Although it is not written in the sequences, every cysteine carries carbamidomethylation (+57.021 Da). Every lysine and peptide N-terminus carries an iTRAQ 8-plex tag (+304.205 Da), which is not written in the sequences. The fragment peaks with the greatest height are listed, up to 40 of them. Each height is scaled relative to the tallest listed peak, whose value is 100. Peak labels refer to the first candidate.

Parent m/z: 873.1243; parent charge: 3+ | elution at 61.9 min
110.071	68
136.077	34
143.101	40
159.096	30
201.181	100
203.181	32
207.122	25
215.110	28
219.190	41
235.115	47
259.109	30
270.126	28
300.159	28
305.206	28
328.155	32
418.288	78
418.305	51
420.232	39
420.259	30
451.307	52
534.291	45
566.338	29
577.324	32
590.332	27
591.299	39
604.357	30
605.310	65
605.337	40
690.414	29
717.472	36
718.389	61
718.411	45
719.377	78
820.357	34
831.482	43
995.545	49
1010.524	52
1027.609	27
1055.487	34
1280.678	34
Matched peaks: {"y4": 591.299, "y6": 820.357, "b3": 717.472, "b5": 995.545, "b8": 1280.678, "immonium H": 110.071, "immonium Y": 136.077}
Leading candidate: IWIYDVGELAVPHNDEWTR (90%)
Modified residues: only the fixed ones | Precursor error: +8.8 ppm | Cleavages seen: 5 of 18 | Residues the ladder does not order: I1-I3, Y4-D5, V6-E8, L9-H13, N14-D15, E16-R19

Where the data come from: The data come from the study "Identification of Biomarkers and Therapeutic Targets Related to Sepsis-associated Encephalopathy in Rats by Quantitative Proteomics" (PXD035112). The sample under study is from Rattus norvegicus. Recorded for this sample: strain: Sprague-Dawley; material: whole brain tissue; time: 24 h after surgery; mixed groups: cecal ligation and puncture sepsis and sham surgery. Digestion: trypsin. Measured on TripleTOF 5600.